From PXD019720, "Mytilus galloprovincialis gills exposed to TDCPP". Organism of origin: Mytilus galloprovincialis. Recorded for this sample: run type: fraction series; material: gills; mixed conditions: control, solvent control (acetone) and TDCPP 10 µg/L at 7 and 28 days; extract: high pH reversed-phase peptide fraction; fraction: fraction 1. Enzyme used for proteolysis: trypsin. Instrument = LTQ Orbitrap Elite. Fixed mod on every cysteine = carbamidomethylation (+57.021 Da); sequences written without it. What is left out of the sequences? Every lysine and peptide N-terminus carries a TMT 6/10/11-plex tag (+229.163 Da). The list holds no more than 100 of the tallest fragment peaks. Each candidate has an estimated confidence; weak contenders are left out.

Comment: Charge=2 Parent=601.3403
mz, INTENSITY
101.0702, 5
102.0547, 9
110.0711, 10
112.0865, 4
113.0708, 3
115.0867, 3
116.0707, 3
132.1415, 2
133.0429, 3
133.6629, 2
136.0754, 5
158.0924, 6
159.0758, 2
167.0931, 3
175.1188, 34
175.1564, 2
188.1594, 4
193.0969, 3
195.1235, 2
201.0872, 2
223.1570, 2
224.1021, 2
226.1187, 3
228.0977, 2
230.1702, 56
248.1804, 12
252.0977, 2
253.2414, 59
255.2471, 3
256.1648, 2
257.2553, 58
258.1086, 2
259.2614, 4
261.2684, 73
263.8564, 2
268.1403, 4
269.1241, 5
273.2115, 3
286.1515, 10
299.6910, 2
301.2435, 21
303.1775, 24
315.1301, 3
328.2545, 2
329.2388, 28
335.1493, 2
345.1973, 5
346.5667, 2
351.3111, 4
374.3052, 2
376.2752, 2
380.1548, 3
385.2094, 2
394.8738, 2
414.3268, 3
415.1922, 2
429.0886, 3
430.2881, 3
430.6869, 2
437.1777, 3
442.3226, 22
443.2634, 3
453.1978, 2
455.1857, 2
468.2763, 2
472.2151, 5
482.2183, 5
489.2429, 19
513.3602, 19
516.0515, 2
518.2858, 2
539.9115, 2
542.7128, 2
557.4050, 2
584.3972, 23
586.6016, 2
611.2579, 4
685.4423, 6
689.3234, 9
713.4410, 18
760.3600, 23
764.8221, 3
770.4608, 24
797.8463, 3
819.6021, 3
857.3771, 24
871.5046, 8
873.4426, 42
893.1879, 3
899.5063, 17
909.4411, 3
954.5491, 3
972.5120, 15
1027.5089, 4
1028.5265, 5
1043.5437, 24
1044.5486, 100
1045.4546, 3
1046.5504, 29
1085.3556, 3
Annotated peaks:
- imm Q, 101.0702
- imm E, 102.0547
- imm R-17, 112.0865
- y1-17, 158.0924
- y1, 175.1188
- tag ion, 230.1702
- int(LAA), 256.1648
- int(AEG), 258.1086
- y2-17, 286.1515
- a1, 301.2435
- y2, 303.1775
- int(GEQ), 315.1301
- b1, 329.2388
- int(LAAE), 385.2094
- a2, 414.3268
- y3-17, 415.1922
- b2, 442.3226
- y4-17, 472.2151
- y4, 489.2429
- b3, 513.3602
- b4, 584.3972
- a5, 685.4423
- y6, 689.3234
- b5, 713.4410
- y7, 760.3600
- b6, 770.4608
- a7, 871.5046
- y8, 873.4426
- b7, 899.5063
Candidates:
- VLAAEGEQR (0.65)
- VIAAEGEQR (0.35)
The sequence fits with Ile and with Leu.
Observed mass: 1200.666 Da